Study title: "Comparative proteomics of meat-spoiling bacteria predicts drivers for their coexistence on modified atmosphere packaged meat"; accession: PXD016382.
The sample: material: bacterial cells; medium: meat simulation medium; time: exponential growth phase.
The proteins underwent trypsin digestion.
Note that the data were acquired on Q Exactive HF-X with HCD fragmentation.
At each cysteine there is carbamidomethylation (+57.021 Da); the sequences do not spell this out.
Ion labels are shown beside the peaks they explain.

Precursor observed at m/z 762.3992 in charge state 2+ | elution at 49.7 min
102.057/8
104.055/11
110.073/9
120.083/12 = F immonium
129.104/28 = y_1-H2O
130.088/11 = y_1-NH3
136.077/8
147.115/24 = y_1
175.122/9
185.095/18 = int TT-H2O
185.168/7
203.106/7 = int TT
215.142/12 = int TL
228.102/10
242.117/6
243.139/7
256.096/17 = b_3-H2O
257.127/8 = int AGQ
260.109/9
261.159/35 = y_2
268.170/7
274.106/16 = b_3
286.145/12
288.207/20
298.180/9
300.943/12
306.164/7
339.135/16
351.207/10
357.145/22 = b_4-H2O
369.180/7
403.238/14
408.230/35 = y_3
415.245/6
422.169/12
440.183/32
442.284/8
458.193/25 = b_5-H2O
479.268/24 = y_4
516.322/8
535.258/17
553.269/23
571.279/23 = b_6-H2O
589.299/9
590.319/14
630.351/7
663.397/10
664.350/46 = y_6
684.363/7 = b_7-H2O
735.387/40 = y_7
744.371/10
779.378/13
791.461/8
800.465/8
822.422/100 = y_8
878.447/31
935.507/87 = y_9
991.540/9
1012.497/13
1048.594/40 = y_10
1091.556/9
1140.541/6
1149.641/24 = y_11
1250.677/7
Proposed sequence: DGTTTLLSAGQAFNK
Match confidence: 99%
Other contenders: none close
PTMs: none | Chemical formula: C65H106N18O24 | Monoisotopic mass: 1522.7627 Da | Intensity explained: 59% | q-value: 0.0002 | Protein's organism: Carnobacterium maltaromaticum | Observed mass: 1522.784 Da | Order not fixed by the main ion series: D1-T3, G10-Q11